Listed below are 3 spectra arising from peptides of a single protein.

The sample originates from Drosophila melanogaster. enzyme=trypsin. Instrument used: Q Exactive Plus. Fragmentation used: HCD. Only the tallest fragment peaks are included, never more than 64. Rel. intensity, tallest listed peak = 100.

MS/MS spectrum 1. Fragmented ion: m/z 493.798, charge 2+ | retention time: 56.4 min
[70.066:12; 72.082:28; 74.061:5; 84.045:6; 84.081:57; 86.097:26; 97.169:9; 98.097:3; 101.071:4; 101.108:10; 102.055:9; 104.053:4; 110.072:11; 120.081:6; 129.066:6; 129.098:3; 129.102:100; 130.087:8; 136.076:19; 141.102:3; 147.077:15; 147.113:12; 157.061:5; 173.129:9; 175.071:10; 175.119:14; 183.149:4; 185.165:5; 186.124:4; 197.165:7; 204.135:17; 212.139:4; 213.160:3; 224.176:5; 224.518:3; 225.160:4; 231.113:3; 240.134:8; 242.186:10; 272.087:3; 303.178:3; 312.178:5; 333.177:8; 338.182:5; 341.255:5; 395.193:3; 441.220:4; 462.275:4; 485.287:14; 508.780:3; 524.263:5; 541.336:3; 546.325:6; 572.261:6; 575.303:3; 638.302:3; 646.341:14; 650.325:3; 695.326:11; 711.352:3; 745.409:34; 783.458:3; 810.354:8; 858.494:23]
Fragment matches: 147.113 is y(1); 204.135 is y(2); 333.177 is y(3); 575.303 is y(5); 646.341 is y(6); 745.409 is y(7); 858.494 is y(8); 242.186 is b(2); 341.255 is b(3); 541.336 is b(5); 783.458 is b(7); 129.102 is y(1)-H2O; 130.087 is y(1)-NH3; 186.124 is y(2)-H2O; 224.176 is b(2)-H2O; 225.160 is b(2)-NH3; 101.108 is a(1); 485.287 is precursor-NH3++; 72.082 is immonium V; 84.045 is immonium E-H2O; 84.081 is immonium K-NH3; 86.097 is immonium L/I; 102.055 is immonium E
Putative peptide: KLVAEIEGK
Reliability: firm, 99%

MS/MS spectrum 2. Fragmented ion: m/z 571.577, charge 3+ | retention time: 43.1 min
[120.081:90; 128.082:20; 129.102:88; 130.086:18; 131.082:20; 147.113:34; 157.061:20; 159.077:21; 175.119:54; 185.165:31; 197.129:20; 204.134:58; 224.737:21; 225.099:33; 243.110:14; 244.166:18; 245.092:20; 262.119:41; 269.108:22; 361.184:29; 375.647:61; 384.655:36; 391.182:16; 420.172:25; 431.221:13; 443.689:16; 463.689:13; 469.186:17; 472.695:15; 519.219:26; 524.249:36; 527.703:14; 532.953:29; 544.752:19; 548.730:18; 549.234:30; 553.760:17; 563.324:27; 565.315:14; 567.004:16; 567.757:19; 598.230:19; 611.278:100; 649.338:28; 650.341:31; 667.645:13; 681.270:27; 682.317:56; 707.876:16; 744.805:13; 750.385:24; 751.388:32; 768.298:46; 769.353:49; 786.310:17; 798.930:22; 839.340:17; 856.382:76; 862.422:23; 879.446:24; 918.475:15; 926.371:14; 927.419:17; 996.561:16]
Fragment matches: 175.119 is y(1); 361.184 is y(3); 524.249 is y(4); 611.278 is y(5); 682.317 is y(6); 769.353 is y(7); 856.382 is y(8); 927.419 is y(9); 269.108 is b(2); 469.186 is b(4); 598.230 is b(5); 786.310 is b(7); 472.695 is b(9)++; 681.270 is b(6)-H2O; 768.298 is b(7)-H2O; 384.655 is b(7)-H2O++; 839.340 is b(8)-H2O; 420.172 is b(8)-H2O++; 926.371 is b(9)-H2O; 463.689 is b(9)-H2O++
Putative peptide: HMAEETSASSASYGER
Reliability: firm, 99%

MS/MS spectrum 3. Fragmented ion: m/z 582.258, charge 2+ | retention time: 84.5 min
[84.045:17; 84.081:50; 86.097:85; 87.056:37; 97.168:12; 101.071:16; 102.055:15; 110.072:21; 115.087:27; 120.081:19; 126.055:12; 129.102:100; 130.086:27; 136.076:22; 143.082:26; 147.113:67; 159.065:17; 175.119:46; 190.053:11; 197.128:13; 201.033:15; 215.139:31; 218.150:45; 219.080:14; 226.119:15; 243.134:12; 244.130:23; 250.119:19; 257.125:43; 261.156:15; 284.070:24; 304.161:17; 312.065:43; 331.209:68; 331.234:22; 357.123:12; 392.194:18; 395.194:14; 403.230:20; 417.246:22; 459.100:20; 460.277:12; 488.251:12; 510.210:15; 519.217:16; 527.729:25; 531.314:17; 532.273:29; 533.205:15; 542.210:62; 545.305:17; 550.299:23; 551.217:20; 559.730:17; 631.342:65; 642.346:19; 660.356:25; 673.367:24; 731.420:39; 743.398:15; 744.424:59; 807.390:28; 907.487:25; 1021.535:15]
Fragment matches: 147.113 is y(1); 218.150 is y(2); 331.234 is y(3); 460.277 is y(4); 531.314 is y(5); 660.356 is y(6); 807.390 is y(7); 357.123 is b(2); 129.102 is y(1)-H2O; 130.086 is y(1)-NH3; 642.346 is y(6)-H2O; 743.398 is y(7)-CH4SO; 395.194 is y(7)-H2O++; 84.045 is immonium E-H2O; 84.081 is immonium K-NH3; 86.097 is immonium L/I; 101.071 is immonium Q; 102.055 is immonium E
Putative peptide: C[Nethylmaleimide]QM[Oxidation]EAELAK
Reliability: firm, 99%

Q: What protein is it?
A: Kinesin-like protein costa (cos, O16844).

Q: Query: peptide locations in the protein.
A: KLVAEIEGK (666-674), CQMEAELAK (800-808), HMAEETSASSASYGER (1033-1048).

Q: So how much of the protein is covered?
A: Residue count: 34 covered of 1201 total (3%).